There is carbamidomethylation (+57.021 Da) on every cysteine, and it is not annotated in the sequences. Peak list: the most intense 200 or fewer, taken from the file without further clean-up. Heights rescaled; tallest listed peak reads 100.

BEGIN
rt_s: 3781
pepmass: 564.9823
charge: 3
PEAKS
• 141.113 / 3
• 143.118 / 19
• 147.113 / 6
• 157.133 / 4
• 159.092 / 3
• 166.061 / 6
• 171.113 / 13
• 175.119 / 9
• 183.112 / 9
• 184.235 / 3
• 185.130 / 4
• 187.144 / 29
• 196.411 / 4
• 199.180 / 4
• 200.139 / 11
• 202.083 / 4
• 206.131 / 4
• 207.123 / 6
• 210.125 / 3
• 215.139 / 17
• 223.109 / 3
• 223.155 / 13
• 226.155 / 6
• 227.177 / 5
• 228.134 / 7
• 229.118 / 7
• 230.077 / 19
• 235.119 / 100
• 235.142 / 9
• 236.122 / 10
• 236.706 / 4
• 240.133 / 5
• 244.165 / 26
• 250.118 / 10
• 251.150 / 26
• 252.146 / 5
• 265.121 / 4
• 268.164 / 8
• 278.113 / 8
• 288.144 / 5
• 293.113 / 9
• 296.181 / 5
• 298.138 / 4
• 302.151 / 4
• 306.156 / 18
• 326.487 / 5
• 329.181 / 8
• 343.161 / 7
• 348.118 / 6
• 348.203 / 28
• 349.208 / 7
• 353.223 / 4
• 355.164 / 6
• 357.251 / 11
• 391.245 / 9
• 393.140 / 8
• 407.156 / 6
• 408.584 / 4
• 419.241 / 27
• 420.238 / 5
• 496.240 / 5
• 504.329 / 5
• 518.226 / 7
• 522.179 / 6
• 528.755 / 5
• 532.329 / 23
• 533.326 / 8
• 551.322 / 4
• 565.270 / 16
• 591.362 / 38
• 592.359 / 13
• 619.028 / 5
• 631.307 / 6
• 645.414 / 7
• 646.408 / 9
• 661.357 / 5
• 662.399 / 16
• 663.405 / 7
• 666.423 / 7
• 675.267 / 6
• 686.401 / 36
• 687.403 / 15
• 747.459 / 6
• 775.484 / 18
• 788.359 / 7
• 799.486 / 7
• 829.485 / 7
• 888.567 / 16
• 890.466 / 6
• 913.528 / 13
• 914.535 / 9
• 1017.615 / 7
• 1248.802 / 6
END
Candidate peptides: {"LGLDNYELLAPHLPK": 0.99}
Modifications: none
Monoisotopic mass: 1691.9247 Da
Bonds covered: 9 of 14
Source protein: Importin subunit beta-2 (MMYC01_206911, A0A175VPQ5)
Precursor neutral mass: 1691.925 Da
Annotation: y5 = 591.362, int PHL = 348.203, y2 = 244.165, a2 = 143.118, y7 = 775.484, int APH = 306.156, y8 = 888.567, y6 = 662.399, b2 = 171.113, y3 = 357.251, int DNY = 393.140, int LDN = 343.161, int PHL iso1 = 349.208, y9 = 1017.615, y6 iso1 = 663.405, y1 = 147.113, y2-H2O = 226.155, int NYE = 407.156, b5-NH3 = 496.240, y5^2+ = 296.181
Probably co-isolated: TLNLPAVLMR/2 at m/z 564.33, with y1 = 175.119, b2 = 215.139, b3 = 329.181, y3 = 419.241, y6 = 686.401, y7 = 799.486, y8 = 913.528

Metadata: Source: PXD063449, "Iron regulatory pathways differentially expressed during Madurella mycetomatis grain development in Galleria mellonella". Sample origin: Madurella mycetomatis. Conditions of this sample: strain: MM55; material: mycelia; treatment: iron limitation; time: 7 days; medium: iron-deplete yeast nitrogen base with glucose and glutamine, pH 6.5; extract: SDS lysate, FASP tryptic digest. The proteins were cleaved with trypsin. Peptides were fragmented with HCD and the spectra were recorded on Q Exactive.